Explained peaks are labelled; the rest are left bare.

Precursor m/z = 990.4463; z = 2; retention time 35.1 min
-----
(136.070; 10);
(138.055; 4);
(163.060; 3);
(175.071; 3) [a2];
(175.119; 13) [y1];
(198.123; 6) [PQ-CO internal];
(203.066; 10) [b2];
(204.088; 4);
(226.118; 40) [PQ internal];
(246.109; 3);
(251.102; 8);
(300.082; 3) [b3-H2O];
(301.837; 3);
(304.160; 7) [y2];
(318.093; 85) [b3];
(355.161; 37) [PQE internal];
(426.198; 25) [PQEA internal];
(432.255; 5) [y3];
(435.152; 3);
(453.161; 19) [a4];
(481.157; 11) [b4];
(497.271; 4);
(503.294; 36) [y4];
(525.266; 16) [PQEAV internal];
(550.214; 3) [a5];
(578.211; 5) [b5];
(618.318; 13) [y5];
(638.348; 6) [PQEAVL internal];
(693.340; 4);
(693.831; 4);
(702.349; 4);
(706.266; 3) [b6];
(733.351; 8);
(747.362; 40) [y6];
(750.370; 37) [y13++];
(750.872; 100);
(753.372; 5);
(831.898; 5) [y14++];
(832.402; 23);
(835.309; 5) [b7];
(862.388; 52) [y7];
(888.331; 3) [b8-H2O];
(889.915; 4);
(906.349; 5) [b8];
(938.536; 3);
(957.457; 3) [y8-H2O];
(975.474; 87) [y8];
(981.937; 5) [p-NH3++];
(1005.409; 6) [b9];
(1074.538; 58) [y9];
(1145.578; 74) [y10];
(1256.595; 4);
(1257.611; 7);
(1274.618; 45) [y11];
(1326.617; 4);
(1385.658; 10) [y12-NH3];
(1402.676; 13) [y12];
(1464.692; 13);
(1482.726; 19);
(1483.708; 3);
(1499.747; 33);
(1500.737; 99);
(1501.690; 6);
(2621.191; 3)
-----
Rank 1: SDDYPQEAVLDEDAKER
Confidence: confident
Modifications: none
Chemical formula: C82H126N22O35
Calculated monoisotopic mass: 1978.8756 Da
Cleavages seen: 15 of 16
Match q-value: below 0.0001
Source protein: Importin N-terminal domain-containing protein (SMACR_05388, A0A8S8ZIZ8)
Residues: 72-88
Taxon: Sordaria macrospora
Residues the ladder does not order: S1-D2

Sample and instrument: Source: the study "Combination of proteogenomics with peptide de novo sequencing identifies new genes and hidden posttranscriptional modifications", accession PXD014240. The sample analysed here came from Sordaria macrospora. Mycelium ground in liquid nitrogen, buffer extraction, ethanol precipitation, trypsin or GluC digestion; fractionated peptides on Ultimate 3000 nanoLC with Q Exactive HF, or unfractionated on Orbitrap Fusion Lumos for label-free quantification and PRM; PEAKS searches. Recorded for this sample: strain: R19027 (wild type); genotype: wild type; genome: PRJNA391581; material: mycelium; time: 7 days; medium: BMM liquid medium; method: trypsin digestion, pH 8. The peptides come from proteins digested with trypsin.